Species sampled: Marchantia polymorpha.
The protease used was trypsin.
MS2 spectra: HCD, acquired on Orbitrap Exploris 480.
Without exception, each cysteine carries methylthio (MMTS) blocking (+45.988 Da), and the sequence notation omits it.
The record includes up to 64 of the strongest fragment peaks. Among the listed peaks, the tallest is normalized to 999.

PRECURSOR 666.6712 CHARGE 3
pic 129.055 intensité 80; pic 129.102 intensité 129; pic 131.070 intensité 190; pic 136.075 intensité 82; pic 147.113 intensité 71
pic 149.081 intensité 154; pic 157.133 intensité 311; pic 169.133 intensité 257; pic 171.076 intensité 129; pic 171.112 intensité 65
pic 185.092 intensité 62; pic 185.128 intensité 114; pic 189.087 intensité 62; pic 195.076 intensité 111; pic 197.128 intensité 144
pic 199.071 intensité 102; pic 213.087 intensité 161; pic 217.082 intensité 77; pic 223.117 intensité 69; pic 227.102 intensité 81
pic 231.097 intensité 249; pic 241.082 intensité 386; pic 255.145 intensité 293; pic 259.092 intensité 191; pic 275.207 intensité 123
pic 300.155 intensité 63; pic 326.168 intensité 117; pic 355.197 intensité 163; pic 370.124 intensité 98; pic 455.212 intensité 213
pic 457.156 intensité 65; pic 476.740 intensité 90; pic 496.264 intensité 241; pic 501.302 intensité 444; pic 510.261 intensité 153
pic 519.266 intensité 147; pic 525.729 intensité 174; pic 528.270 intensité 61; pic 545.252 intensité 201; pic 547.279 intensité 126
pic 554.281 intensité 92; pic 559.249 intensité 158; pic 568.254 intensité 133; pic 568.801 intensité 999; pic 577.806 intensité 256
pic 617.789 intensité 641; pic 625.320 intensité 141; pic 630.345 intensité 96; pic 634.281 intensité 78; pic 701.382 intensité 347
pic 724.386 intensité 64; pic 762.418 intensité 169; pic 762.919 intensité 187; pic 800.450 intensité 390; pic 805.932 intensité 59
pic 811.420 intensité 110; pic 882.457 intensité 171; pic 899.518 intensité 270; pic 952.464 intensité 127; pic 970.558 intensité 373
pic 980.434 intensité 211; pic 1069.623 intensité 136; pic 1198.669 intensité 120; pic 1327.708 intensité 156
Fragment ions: {"y1": 147.113, "y2": 275.207, "y4": 501.302, "y5": 630.345, "y6": 701.382, "y7": 800.450, "y8": 899.518, "y9": 970.558, "y10": 1069.623, "y11": 1198.669, "y12": 1327.708, "y14++": 762.418, "y15++": 805.932, "b2": 259.092, "y1-H2O": 129.102, "b2-H2O": 241.082, "b3-H2O": 370.124, "b4-H2O": 457.156, "a2": 231.097, "int EVA": 300.155, "int PVE": 326.168, "int PEK": 355.197, "int PVEE": 455.212, "int PVEEV": 554.281, "int PVEEVA": 625.320, "y14++ isotope": 762.919}
Peptide call: EEESPVEEVAVVAEPEKK
ID confidence: 90%
Theoretical neutral mass: 1996.9841 Da | Precursor mass error: +3.8 ppm | Matched intensity: 42% | Backbone bonds with an ion: 14 of 17 | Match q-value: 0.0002 | Organism: Marchantia polymorpha | Order not fixed by the main ion series: P5-V6, P15-E16